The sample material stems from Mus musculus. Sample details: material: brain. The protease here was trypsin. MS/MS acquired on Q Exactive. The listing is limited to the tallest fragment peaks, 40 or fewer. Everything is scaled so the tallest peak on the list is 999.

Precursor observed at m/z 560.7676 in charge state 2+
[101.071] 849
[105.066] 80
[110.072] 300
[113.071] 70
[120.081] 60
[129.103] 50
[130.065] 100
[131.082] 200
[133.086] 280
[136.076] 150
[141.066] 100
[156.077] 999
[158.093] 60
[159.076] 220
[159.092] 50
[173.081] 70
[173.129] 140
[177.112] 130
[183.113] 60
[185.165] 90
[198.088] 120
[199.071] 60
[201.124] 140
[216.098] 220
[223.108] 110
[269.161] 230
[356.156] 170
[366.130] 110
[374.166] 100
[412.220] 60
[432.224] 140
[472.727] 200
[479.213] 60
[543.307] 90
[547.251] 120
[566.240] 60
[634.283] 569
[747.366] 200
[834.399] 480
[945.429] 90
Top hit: ASQSISDYLH
Confidence: firm, 99%
Molecular formula: C48H73N13O18
Calculated mass: 1119.5197 Da
Share of listed intensity explained: 81%
Precursor neutral mass: 1119.521 Da
Explained peaks: 101.071 = imm Q | 110.072 = imm H | 131.082 = a2 | 136.076 = imm Y | 141.066 = b2-H2O | 156.077 = y1 | 159.076 = b2 | 173.129 = int. SI-CO | 183.113 = int. SI-H2O | 198.088 = int. SQ-H2O | 201.124 = int. SI | 216.098 = int. SQ | 269.161 = y2 | 356.156 = b4-H2O | 366.130 = int. SDY | 374.166 = b4 | 432.224 = y3 | 472.727 = y8-H2O++ | 479.213 = int. ISDY | 547.251 = y4 | 634.283 = y5 | 747.366 = y6 | 834.399 = y7 | 945.429 = y8-NH3